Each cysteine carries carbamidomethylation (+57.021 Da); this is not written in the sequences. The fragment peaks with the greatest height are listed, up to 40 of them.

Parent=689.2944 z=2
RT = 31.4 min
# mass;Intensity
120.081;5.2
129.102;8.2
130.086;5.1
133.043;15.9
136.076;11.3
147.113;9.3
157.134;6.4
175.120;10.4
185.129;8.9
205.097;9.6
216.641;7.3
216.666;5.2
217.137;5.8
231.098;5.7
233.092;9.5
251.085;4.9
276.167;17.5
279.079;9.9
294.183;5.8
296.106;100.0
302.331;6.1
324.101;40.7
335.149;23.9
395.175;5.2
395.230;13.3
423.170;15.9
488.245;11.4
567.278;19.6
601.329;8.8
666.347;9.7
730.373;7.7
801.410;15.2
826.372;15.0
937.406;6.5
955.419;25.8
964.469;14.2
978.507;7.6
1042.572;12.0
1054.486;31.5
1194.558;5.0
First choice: CYVECVGDTFK [99%]
Modifications: only the fixed ones
Chemical formula: C59H88N14O20S2
Error: +0.1 ppm
Bonds covered: 8 of 10
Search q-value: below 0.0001
Neutral mass: 1376.574 Da
Order not fixed by the main ion series: C1-Y2, G7-D8
Fragment annotation:
immonium F 120.081
y1-H2O 129.102
y1-NH3 130.086
a1 133.043
immonium Y 136.076
y1 147.113
y2 294.183
a2 296.106
b2 324.101
a3 395.175
y3 395.230
b3 423.170
y5 567.278
y6 666.347
y7 826.372
y8-H2O 937.406
y8 955.419
y9 1054.486
Looks chimeric with: LATEYAELPDTR (2+, m/z 689.85): y1 175.120, b2 185.129, y2 276.167, y4 488.245, y5 601.329, y6 730.373, y7 801.410, y8 964.469, y10 1194.558

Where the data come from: The biological material was derived from Giardia duodenalis assemblage B. Recorded for this sample: strain: WBC6; material: trophozoites; genotype: wild type (untransfected); medium: modified TYI-S-33. Proteolysis: trypsin. The spectra come from Q Exactive HF, and fragmentation was by HCD.